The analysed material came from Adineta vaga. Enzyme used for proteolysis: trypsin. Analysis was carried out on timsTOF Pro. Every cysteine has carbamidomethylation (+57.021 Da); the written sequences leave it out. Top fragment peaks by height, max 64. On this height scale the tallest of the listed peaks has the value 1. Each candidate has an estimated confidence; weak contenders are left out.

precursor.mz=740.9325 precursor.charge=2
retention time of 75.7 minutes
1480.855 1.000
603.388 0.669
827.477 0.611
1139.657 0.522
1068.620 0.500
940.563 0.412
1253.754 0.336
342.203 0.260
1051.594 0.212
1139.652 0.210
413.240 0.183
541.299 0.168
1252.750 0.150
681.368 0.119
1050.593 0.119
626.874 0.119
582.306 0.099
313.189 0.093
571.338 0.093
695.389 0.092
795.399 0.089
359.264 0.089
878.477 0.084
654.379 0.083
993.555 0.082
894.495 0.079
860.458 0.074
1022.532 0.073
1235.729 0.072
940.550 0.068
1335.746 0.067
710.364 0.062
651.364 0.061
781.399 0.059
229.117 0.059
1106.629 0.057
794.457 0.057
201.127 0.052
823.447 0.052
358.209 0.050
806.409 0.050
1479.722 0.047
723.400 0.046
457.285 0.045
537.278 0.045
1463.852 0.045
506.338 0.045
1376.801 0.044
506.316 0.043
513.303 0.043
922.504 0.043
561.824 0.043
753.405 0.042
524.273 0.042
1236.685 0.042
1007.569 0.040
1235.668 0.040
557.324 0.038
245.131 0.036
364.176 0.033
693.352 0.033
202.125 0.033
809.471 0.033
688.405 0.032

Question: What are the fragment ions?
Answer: 1480.86: precursor, 603.39: y5, 827.48: y7, 1139.66: y10, 1068.62: y9, 940.56: y8, 342.20: b3, 1051.59: y9-NH3, 413.24: b4, 541.30: b5, 1252.75: y11, 626.87: y11 2+, 313.19: LAQ internal, 359.26: y3, 878.48: b8, 654.38: b6, 860.46: b8-H2O, 1235.73: y11-NH3, 229.12: b2, 201.13: a2, 723.40: b7-H2O, 506.34: y4, 513.30: a5, 561.82: y10-NH3 2+, 524.27: b5-NH3, 1235.67: b11, 245.13: PF internal, 809.47: y7-H2O

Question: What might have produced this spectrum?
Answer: DILAQISHPFIVK (confidence 99%)

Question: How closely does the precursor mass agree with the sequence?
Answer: By calculation the m/z is 740.9298, which means an error of +3.7 ppm.

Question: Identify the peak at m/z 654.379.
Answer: The peak at m/z 654.379 belongs to b6, i.e. the first 6 residues (DILAQI), charge 1+.

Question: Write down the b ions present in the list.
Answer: b2, b3, b4, b5, b6, b8 and b11.

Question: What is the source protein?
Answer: non-specific serine/threonine protein kinase (EDS130_LOCUS9899, A0A813ZSX8, Adineta ricciae), residues 507 to 519; number of other genes with the same peptide: 10.